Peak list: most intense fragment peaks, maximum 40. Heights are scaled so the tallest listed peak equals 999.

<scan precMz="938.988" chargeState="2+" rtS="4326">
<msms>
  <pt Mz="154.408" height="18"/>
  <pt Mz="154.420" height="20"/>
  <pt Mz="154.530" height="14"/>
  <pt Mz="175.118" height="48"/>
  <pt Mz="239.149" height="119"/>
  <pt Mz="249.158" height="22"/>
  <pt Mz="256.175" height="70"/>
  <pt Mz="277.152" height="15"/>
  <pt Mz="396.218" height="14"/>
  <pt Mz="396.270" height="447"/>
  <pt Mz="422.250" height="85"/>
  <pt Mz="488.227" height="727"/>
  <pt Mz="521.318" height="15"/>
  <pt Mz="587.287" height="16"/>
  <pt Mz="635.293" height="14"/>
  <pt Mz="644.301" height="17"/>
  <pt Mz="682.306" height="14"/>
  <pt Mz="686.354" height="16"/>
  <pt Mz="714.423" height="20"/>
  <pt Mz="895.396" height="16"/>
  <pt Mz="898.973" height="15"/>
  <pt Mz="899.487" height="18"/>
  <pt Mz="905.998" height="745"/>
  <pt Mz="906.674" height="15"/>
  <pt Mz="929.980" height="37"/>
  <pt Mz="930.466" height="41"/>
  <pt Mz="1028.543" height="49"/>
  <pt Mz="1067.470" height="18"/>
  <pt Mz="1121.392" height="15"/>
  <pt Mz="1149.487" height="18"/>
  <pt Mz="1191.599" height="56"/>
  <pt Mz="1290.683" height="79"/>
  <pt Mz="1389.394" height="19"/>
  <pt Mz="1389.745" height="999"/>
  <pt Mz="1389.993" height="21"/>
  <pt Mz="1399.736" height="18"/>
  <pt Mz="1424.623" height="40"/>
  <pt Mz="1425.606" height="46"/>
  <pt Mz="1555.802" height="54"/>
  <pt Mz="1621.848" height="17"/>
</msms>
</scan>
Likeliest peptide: VRPC[+31.9898]VVYGGAEIGQQIR, 0.40 / other, 0.60
Neutral mass: 1875.961 Da
Fragment matches: 175.118: y(1), 714.423: y(6), 1028.543: y(10), 1191.599: y(11), 1290.683: y(12), 1389.745: y(13), 256.175: b(2), 488.227: b(4), 587.287: b(5), 686.354: b(6), 239.149: b(2)-17, 929.980: parent-18(2+), 930.466: parent-17(2+)

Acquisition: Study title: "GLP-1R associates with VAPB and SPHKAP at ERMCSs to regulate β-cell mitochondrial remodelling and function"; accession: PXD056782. Material from Rattus norvegicus was analysed. The study asks how the activated GLP-1 receptor in pancreatic beta cells links to mitochondrial remodelling. Anti-FLAG co-immunoprecipitates from rat INS-1 832/3 cells stably expressing SNAP/FLAG-tagged human GLP-1R were analysed by label-free LC-MS/MS to define receptor interactors under vehicle versus brief agonist stimulation. Experimental condition: material: beta cell line (insulinoma cells); extract: anti-FLAG co-immunoprecipitate, on-bead tryptic digest. Protease: trypsin. Measured on Q Exactive (HCD).